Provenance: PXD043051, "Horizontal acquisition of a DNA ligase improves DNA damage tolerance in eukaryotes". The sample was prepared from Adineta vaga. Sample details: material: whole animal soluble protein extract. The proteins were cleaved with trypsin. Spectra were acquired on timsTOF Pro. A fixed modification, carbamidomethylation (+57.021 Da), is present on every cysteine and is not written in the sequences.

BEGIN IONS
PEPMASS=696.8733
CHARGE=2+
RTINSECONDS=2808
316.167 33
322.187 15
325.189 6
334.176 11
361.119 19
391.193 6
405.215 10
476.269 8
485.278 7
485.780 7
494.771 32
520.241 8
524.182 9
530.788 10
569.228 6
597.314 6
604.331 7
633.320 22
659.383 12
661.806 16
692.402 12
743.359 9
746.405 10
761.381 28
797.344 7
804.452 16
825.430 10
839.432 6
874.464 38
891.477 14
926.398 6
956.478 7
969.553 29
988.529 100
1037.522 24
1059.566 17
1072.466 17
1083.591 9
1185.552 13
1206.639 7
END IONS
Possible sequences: {"VSFAPSSLQTEVK": 0.99}
Modified residues: none
Monoisotopic mass: 1391.7296 Da
Cleavage: one end was not made by the enzyme
Fragment ions: [(476.27, "y4"), (604.33, "y5 +Q"), (804.45, "y7 +SL"), (891.48, "y8 +S"), (988.53, "y9 +P"), (494.77, "y9++"), (1059.57, "y10 +A"), (1206.64, "y11 +F"), (334.18, "b3 +VSF"), (405.22, "b4 +A"), (874.46, "y8-NH3"), (316.17, "b3-H2O")]